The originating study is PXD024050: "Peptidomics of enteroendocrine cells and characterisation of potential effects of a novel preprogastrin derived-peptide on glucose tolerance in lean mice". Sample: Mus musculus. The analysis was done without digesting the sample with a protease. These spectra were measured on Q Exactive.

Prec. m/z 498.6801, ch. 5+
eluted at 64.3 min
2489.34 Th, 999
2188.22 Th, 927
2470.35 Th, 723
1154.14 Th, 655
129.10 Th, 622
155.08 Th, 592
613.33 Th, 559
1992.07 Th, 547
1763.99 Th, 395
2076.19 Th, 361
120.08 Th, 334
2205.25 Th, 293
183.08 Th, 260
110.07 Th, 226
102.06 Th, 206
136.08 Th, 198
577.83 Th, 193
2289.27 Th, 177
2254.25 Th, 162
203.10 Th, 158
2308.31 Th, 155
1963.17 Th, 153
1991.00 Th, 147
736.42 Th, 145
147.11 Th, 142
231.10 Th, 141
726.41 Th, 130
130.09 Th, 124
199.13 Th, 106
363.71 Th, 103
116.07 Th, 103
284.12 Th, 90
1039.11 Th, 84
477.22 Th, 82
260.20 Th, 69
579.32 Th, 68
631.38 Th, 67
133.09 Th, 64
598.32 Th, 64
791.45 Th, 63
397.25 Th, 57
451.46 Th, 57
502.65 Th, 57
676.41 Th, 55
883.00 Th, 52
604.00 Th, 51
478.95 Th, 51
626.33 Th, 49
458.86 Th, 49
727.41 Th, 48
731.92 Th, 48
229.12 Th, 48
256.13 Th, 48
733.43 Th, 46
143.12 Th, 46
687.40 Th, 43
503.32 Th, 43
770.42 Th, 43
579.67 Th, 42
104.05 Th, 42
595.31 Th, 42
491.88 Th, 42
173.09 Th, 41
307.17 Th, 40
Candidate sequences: {"[-17.0265]-QATENAKEEVKRILGLLDTHLK": "99%"}
PTMs: cyclisation to pyroglutamate on the N-terminus; Elemental formula: C109H185N31O35; Mass error: -0.3 ppm; Explained intensity: 55%; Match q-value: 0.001; Taxon: Mus musculus; Order not shown by the fragments: Q1-A2, K7-E9, V10-L16
Fragment assignments: 2188.22 is y19-H2O | 1154.14 is y20++ | 129.10 is y1-H2O | 155.08 is a2 | 613.33 is y5 | 1992.07 is b18 | 183.08 is b2 | 110.07 is imm H | 102.06 is imm E | 2289.27 is y20-H2O | 203.10 is int. TE-CO | 1963.17 is y17 | 147.11 is y1 | 231.10 is int. TE | 726.41 is y6 | 130.09 is y1-NH3 | 199.13 is y3++ | 363.71 is y6++ | 284.12 is b3 | 1039.11 is y18++ | 260.20 is y2 | 631.38 is y16+++ | 397.25 is y3 | 502.65 is y13+++ | 229.12 is int. EV | 256.13 is a3 | 595.31 is y5-H2O | 173.09 is int. AT | 307.17 is y5++